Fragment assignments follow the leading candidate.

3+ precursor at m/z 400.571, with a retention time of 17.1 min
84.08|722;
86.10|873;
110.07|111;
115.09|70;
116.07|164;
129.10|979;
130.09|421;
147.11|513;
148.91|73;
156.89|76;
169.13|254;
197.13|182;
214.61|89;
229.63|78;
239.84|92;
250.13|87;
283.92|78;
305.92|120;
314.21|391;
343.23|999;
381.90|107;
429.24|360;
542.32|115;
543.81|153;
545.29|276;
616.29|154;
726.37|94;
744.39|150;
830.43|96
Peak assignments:
immonium K-NH3	84.08
immonium L/I	86.10
y1-H2O+	129.10
y1-NH3+	130.09
y1+	147.11
int PV-CO	169.13
int PV	197.13
y4++	229.63
y3+	343.23
b8++	429.24
y10++	543.81
y5+	545.29
y8+	830.43
Peptide: LKKGEVSDPVK (99%)
PTMs: none; Chemical formula: C53H94N14O17; Matched intensity: 75%; Backbone bonds with an ion: 6 of 10; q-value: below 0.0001; Taxon: Bacillus atrophaeus; Precursor neutral mass: 1198.691 Da; Residues whose order the peaks leave open: G4-V6, P9-V10

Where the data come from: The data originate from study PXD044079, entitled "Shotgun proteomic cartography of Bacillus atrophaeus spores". Biological source: Bacillus atrophaeus ATCC 9372. The protease here was trypsin. MS/MS acquired on Q Exactive HF.